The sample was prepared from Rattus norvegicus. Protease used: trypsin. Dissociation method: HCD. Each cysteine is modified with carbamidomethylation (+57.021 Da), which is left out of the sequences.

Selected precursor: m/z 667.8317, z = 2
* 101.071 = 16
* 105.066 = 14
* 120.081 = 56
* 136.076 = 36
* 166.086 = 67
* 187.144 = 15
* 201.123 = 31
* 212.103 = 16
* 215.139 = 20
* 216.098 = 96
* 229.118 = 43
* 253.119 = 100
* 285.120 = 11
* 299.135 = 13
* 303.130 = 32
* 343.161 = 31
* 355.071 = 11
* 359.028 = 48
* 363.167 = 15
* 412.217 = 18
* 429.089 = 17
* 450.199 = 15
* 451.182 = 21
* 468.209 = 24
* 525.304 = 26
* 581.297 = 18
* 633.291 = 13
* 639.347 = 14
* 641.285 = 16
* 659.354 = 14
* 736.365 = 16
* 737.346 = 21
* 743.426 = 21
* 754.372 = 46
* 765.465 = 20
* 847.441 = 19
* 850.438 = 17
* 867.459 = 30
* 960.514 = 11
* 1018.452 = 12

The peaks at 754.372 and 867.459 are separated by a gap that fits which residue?
Observed difference: 113.087. Matching residue: leucine or isoleucine (L/I). Residue mass: 113.084.

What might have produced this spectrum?
VENPNSLISQSF, 0.99

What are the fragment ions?
y1 166.086; y2 253.119; y4 468.209; y5 581.297; b2 229.118; b3 343.161; b6 641.285; b7 754.372; b8 867.459; y3-H2O 363.167; y4-H2O 450.199; y4-NH3 451.182; b7-H2O 736.365; b7-NH3 737.346; b8-NH3 850.438; a2 201.123; internal NP 212.103; internal SQ 216.098; internal SQS-H2O 285.120; internal PNS 299.135; internal SQS 303.130; internal PNSL 412.217; internal PNSLI 525.304; Imm-Q 101.071; Imm-F 120.081

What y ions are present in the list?
y1, y2, y4 and y5.

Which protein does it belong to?
Ankyrin-3 (Ank3, O70511), residues 2370 to 2381; it is shared, with other genes numbering 1.